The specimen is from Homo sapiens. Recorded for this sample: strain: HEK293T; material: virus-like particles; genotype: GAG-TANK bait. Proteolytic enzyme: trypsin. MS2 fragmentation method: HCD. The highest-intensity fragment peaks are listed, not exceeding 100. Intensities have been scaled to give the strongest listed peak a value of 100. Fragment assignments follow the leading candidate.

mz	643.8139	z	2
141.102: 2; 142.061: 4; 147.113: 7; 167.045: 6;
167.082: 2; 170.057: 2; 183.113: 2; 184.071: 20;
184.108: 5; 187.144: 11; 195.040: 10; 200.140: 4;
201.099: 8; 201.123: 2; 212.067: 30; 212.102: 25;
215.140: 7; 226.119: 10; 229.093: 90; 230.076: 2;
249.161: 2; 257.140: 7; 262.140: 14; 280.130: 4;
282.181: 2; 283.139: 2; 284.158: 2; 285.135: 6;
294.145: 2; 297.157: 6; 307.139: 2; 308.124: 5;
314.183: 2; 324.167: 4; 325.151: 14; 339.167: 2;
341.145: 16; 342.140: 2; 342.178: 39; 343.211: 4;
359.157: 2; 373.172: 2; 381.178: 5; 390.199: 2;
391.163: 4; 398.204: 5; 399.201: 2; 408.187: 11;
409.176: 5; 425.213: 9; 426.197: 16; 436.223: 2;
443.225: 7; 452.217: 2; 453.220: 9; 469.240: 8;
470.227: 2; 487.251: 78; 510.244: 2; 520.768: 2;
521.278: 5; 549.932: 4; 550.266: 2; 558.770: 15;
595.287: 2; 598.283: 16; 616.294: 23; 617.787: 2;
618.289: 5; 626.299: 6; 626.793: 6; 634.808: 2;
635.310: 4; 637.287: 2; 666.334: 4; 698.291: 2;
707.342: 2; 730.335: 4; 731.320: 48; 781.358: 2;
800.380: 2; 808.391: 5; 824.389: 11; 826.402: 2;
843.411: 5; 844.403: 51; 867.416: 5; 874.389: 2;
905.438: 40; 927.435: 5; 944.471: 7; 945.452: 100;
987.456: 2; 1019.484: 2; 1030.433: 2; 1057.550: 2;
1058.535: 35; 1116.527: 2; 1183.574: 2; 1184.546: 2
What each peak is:
147.113: y1 +K
262.140: y2 +D
390.199: y3 +Q
487.251: y4 +P
616.294: y5 +Q[Deamidated]
731.320: y6 +D
844.403: y7 +L
945.452: y8 +T
1058.535: y9 +L
229.093: b2 +NN
342.178: b3 +L
443.225: b4 +T
800.380: b7 +LDQ[Deamidated]
373.172: y3-NH3
469.240: y4-H2O
470.227: y4-NH3
598.283: y5-H2O
826.402: y7-H2O
927.435: y8-H2O
520.768: y9-H2O^2
212.067: b2-NH3
324.167: b3-H2O
325.151: b3-NH3
425.213: b4-H2O
426.197: b4-NH3
201.099: a2
314.183: a3
634.808: parent-H2O^2
187.144: int LT-CO
215.140: int LT
226.119: int PQ
341.145: int PQD
Likeliest peptide: NNLTLDQ[Deamidated]PQDK, 0.99
Modified residues: deamidation on Q7 | Molecular formula: C53H87N15O22 | Mass error: -1.4 ppm | Explained intensity: 66% | Precursor neutral mass: 1285.613 Da